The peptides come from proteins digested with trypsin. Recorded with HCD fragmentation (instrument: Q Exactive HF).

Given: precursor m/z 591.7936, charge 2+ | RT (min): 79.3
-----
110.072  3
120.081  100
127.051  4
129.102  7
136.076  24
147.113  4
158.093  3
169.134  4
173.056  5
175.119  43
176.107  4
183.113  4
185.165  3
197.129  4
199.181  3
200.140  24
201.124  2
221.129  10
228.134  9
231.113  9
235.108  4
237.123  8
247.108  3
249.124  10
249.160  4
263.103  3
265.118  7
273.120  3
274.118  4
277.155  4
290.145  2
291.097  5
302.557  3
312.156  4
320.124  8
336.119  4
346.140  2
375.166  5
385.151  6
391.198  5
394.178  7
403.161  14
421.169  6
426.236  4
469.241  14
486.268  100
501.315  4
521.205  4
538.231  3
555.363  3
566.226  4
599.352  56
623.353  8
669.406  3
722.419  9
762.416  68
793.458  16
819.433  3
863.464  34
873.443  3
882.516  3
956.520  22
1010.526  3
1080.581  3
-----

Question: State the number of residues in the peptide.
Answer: Residue count: 10.

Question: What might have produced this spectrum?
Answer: GDFTYLPVDR
Probability correct: 99%

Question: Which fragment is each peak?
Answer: 120.081 is immonium F; 486.268 is y4; 762.416 is y6; 599.352 is y5; 175.119 is y1; 863.464 is y7; 136.076 is immonium Y; 403.161 is b4-H2O; 469.241 is y4-NH3; 249.124 is internal FT; 221.129 is internal FT-CO; 231.113 is internal FT-H2O; 320.124 is b3; 237.123 is internal TY-CO; 265.118 is internal TY; 421.169 is b4; 173.056 is b2; 169.134 is internal PV-CO; 235.108 is internal DF-CO; 197.129 is internal PV; 566.226 is b5-H2O; 249.160 is internal YL-CO; 277.155 is internal YL; 312.156 is internal PVD; 273.120 is y2-NH3; 1010.526 is y8; 247.108 is internal TY-H2O; 158.093 is y1-NH3; 263.103 is internal DF; 290.145 is y2
Another precursor seems to contribute: NLYAVSYVVR [z=2] - 228.134 is b2; 391.198 is b3; 623.353 is y5; 722.419 is y6; 793.458 is y7; 956.520 is y8